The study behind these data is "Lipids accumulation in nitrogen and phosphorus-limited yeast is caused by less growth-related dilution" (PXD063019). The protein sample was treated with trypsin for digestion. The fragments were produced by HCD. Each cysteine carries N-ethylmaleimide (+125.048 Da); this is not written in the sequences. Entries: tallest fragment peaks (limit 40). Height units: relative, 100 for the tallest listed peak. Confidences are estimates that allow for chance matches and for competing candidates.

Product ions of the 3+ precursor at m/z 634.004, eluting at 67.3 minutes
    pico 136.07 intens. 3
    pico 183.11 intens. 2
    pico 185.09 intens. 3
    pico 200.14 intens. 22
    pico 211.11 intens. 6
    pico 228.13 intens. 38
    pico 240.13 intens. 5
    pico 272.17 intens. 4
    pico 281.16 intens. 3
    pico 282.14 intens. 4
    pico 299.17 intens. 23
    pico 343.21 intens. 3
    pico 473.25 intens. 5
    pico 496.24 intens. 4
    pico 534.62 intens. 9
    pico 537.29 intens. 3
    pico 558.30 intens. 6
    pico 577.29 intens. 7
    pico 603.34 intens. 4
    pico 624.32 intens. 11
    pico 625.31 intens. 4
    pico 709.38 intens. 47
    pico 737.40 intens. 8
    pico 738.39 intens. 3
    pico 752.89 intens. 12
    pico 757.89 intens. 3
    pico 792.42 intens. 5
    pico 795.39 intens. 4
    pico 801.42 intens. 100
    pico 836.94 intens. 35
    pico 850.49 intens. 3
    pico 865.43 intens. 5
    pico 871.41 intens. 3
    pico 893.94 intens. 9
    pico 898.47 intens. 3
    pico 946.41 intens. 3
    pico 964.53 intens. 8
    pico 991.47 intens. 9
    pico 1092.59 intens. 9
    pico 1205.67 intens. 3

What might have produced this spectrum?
{"NLAPSPDIQNLISGHAPR": "99%"}

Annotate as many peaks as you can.
185.09 = PS internal | 200.14 = a_2 | 211.11 = b_2-NH3 | 228.13 = b_2 | 272.17 = y_2 | 281.16 = b_3-H2O | 282.14 = b_3-NH3 | 299.17 = b_3 | 343.21 = y_3 | 534.62 = y_15+++ | 537.29 = y_5 | 558.30 = y_16+++ | 603.34 = y_11++ | 624.32 = y_6 | 709.38 = y_13++ | 737.40 = y_7 | 752.89 = y_14++ | 792.42 = y_15-H2O++ | 801.42 = y_15++ | 836.94 = y_16++ | 850.49 = y_8 | 964.53 = y_9 | 1092.59 = y_10 | 1205.67 = y_11